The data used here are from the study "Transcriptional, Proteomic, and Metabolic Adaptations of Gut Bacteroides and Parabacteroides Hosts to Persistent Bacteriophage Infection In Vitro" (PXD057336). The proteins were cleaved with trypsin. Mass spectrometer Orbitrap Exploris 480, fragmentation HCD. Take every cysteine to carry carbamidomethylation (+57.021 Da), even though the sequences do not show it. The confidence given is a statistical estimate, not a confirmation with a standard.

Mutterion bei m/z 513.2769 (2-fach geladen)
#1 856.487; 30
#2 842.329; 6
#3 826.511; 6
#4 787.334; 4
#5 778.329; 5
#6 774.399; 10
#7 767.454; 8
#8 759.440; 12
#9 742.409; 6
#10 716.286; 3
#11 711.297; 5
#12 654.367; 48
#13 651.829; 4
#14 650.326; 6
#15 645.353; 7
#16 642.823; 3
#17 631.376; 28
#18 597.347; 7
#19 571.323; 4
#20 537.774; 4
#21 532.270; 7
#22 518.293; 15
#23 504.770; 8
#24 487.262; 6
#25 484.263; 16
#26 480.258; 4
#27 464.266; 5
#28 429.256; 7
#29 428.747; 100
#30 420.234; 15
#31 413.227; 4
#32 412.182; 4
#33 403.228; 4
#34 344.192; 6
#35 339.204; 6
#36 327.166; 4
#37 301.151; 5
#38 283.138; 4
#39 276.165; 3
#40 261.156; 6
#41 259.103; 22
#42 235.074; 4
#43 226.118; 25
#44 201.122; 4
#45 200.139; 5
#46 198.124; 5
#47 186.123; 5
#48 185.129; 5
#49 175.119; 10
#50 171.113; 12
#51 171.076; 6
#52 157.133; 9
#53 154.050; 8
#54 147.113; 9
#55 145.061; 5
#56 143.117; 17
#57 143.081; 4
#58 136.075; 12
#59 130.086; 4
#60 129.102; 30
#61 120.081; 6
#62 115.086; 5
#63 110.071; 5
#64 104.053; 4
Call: SGNIGIAHTR
Chance of being right: 99%
Modified residues: none | Calculated mass: 1024.5414 Da | Precursor mass error: -2.1 ppm | Protein: Glutamine--fructose-6-phosphate aminotransferase [isomerizing] (glmS, A0A6N2UIN5) | Organism: Bacteroides intestinalis | Precursor neutral mass: 1024.539 Da
Fragment annotation: 175.119: y1, 276.165: y2, 413.227: y3, 484.263: y4, 597.347: y5, 654.367: y6, 767.454: y7, 145.061: b2, 259.103: b3, 412.182: b5-NH3, 110.071: imm(H)